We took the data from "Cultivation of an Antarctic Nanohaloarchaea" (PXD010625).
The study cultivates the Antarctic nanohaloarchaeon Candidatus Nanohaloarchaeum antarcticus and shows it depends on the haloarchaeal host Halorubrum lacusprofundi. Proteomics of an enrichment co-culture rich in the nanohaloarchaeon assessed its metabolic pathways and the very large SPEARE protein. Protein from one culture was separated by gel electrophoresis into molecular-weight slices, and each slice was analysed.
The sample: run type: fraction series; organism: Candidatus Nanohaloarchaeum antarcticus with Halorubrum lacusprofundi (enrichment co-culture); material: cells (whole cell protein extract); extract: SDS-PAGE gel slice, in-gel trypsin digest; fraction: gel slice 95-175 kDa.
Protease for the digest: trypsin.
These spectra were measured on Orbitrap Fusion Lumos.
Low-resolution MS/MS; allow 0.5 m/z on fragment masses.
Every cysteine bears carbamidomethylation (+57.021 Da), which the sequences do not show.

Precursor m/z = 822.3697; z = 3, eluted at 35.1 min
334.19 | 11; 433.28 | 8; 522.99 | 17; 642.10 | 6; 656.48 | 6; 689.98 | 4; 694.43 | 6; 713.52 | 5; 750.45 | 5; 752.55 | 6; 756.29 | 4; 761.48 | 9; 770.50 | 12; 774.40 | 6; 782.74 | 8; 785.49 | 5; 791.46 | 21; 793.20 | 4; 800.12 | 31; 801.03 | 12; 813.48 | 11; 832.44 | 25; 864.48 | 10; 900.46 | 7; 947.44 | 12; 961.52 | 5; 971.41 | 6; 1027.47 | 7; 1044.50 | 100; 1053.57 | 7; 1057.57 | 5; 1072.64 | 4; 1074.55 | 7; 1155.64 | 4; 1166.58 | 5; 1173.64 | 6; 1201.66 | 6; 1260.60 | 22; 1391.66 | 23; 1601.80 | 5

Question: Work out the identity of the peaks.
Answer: y7 = 832.44, y8 = 947.44, y9 = 1044.50, y9^2 = 522.99, y10 = 1173.64, y11 = 1260.60, y12 = 1391.66, y14 = 1601.80, b3 = 334.19, b7 = 750.45, b8 = 864.48, b9 = 961.52, b10 = 1074.55, y9-17 = 1027.47, y10-18 = 1155.64, b20-18^2 = 1072.64

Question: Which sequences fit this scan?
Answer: GLYVMGENPIMSEPDGNEVEER
Confidence: 99%

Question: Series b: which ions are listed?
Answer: b3, b7, b8, b9 and b10.

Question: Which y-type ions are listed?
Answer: y7, y8, y9, y10, y11, y12 and y14.

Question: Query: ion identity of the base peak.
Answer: The peak at m/z 1044.50 is the ion y9, which here means the last 9 residues (PDGNEVEER), charge 1+.

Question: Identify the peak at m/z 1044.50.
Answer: m/z 1044.50 is due to y9, that is, the last 9 residues (PDGNEVEER), charge 1+.